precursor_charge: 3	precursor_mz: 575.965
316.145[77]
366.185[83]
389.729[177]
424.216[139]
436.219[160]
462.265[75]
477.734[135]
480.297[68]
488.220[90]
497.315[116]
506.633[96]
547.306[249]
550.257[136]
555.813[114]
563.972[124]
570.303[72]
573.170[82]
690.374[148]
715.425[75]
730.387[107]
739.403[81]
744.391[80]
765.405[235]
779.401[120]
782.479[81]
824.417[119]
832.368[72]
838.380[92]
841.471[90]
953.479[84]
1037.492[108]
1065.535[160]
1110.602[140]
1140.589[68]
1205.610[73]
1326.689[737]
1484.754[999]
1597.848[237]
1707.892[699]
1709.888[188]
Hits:
* QLSASEPLRVPSDAAGK, probability 80%
Annotation:
| m/z | ion |
|---|---|
| 1484.75 | y15+ |
| 1326.69 | y13+ |
| 547.31 | y11-NH3++ |
| 1597.85 | y16+ |
| 690.37 | y14-H2O++ |
| 1110.60 | y11+ |
| 555.81 | y11++ |
| 744.39 | y8+ |
| 570.30 | prec-NH3+++ |

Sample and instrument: Digest: trypsin. Spectra from timsTOF Pro.